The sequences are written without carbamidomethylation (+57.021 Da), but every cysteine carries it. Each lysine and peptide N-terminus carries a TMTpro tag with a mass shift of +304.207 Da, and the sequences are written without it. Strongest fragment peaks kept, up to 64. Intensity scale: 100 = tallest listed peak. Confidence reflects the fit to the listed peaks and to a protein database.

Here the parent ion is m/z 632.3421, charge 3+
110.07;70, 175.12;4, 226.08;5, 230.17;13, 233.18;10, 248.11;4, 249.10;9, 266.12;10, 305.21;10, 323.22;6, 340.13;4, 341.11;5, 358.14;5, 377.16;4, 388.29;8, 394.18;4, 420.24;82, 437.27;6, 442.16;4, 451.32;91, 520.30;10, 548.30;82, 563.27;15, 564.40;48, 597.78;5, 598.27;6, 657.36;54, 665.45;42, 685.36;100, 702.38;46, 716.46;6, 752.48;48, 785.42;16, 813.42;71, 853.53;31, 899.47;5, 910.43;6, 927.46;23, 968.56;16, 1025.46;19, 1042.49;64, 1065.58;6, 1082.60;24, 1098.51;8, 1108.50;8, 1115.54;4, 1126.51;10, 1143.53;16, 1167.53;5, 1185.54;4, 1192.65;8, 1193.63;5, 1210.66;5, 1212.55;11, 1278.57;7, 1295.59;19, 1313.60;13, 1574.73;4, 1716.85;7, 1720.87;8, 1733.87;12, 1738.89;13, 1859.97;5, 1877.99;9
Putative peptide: DQHQNDTSTLK
Chance of being right: 99%
Theoretical neutral mass: 1894.0041 Da
Precursor mass error: +0.2 ppm
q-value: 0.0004
Organism: Python bivittatus
Neutral mass: 1894.004 Da
Assignments:
110.07;70 H immonium, 175.12;4 ?, 226.08;5 ?, 230.17;13 ?, 233.18;10 ?, 248.11;4 ?, 249.10;9 ?, 266.12;10 QH internal, 305.21;10 intact tag, 323.22;6 ?, 340.13;4 ?, 341.11;5 ?, 358.14;5 QND internal, 377.16;4 ?, 388.29;8 ?, 394.18;4 QHQ internal, 420.24;82 b1, 437.27;6 ?, 442.16;4 ?, 451.32;91 y1, 520.30;10 a2, 548.30;82 b2, 563.27;15 b7-H2O++, 564.40;48 y2, 597.78;5 ?, 598.27;6 ?, 657.36;54 a3, 665.45;42 y3, 685.36;100 b3, 702.38;46 ?, 716.46;6 ?, 752.48;48 y4, 785.42;16 a4, 813.42;71 b4, 853.53;31 y5, 899.47;5 a5, 910.43;6 b5-NH3, 927.46;23 b5, 968.56;16 y6, 1025.46;19 b6-NH3, 1042.49;64 b6, 1065.58;6 y7-NH3, 1082.60;24 y7, 1098.51;8 ?, 1108.50;8 ?, 1115.54;4 a7, 1126.51;10 b7-NH3, 1143.53;16 b7, 1167.53;5 ?, 1185.54;4 ?, 1192.65;8 y8-H2O, 1193.63;5 y8-NH3, 1210.66;5 y8, 1212.55;11 b8-H2O, 1278.57;7 ?, 1295.59;19 ?, 1313.60;13 b9-H2O, 1574.73;4 ?, 1716.85;7 ?, 1720.87;8 ?, 1733.87;12 ?, 1738.89;13 ?, 1859.97;5 ?, 1877.99;9 ?

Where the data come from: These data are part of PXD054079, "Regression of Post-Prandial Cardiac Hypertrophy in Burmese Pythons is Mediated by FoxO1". Material from Python bivittatus was analysed. Sample conditions: material: heart ventricle tissue; mixed: pooled feeding timepoints (TMT multiplex). Peptides were generated by digestion with trypsin. Run on Q Exactive HF-X. Note that fragments of known charge are reported as if singly charged.